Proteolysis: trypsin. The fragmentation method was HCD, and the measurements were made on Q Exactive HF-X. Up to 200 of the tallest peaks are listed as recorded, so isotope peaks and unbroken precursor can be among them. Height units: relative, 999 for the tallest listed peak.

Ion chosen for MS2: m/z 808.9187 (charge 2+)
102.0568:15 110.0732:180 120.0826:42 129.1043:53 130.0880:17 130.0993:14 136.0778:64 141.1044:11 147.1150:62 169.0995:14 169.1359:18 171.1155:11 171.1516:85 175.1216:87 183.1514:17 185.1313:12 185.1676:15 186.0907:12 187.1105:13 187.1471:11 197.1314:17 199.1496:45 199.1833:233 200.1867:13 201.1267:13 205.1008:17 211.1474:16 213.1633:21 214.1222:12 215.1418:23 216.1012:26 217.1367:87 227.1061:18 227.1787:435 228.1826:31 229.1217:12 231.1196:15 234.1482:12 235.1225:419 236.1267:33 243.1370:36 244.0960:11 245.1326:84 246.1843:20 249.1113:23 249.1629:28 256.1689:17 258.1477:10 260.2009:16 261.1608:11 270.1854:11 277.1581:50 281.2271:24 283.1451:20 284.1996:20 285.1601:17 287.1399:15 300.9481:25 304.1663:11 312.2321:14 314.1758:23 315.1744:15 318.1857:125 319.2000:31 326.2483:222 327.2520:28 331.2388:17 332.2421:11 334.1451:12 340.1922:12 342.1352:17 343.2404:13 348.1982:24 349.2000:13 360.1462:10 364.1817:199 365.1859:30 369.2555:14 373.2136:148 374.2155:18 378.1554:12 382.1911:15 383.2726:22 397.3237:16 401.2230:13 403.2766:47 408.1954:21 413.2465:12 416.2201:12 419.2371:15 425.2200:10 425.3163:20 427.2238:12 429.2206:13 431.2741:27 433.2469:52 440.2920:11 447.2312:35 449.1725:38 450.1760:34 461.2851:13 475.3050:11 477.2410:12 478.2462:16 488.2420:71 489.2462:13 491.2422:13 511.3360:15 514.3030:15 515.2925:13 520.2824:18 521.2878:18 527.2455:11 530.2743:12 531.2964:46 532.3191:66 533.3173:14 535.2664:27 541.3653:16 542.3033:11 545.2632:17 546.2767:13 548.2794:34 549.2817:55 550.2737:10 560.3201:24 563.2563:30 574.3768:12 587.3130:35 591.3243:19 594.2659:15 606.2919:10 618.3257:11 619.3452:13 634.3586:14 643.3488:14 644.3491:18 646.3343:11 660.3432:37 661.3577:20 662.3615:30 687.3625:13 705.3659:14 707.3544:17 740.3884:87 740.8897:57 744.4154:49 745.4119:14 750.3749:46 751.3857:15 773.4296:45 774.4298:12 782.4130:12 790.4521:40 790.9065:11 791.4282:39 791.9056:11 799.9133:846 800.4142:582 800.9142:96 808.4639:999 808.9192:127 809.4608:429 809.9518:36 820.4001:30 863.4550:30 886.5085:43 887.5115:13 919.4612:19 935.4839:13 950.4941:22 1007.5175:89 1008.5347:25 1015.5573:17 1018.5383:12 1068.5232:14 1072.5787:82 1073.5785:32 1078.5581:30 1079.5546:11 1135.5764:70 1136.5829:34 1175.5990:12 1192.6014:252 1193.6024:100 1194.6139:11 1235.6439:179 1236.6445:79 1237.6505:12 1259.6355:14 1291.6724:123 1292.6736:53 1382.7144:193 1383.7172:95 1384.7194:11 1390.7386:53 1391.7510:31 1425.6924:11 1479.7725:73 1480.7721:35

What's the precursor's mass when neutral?
Neutral mass: 1615.823 Da; formula: (m/z − 1.00728) × 2.

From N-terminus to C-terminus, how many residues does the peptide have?
13 residues in total.

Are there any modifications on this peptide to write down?
None.

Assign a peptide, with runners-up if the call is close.
HPFYGELIENLER
Match probability: 99%

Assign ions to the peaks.
| m/z | ion |
|---|---|
| 102.06 | imm E |
| 110.07 | imm H |
| 120.08 | imm F |
| 136.08 | imm Y |
| 175.12 | y1 |
| 215.14 | EL-28 internal |
| 216.10 | EN-28 internal |
| 217.14 | PF-28 internal |
| 235.12 | b2 |
| 236.13 | b2 M+1 |
| 243.14 | EL internal |
| 244.10 | EN internal |
| 245.13 | PF internal |
| 287.14 | y2-17 |
| 304.17 | y2 |
| 364.18 | b3-18 |
| 365.19 | b3-18 M+1 |
| 382.19 | b3 |
| 408.20 | PFY internal |
| 413.25 | GELI internal |
| 527.25 | b4-18 |
| 531.30 | y4 |
| 545.26 | b4 |
| 594.27 | PFYGE internal |
| 618.33 | y10^2+ |
| 660.34 | y5 |
| 707.35 | PFYGEL internal |
| 740.39 | y12^2+ |
| 740.89 | y12^2+ M+1 |
| 773.43 | y6 |
| 774.43 | y6 M+1 |
| 799.91 | p-18^2+ |
| 800.41 | p-18^2+ M+1 |
| 800.91 | p-18^2+ M+2 |
| 808.92 | p^2+ |
| 886.51 | y7 |
| 887.51 | y7 M+1 |
| 1015.56 | y8 |
| 1068.52 | b9-18 |
| 1072.58 | y9 |
| 1073.58 | y9 M+1 |
| 1235.64 | y10 |
| 1236.64 | y10 M+1 |
| 1237.65 | y10 M+2 |
| 1382.71 | y11 |
| 1383.72 | y11 M+1 |
| 1384.72 | y11 M+2 |
| 1425.69 | b12-17 |
| 1479.77 | y12 |
| 1480.77 | y12 M+1 |
Further peaks fit a co-eluting peptide: LIVVGGAGSLYVDPEK [z=2] - y1 147.12, b2 227.18, b3 326.25, y3 373.21, b4 425.32, y4 488.24, y5 587.31, y6 750.37, y8 950.49, y9 1007.52, y10 1078.56, y11 1135.58, y12 1192.60, y13 1291.67, y14 1390.74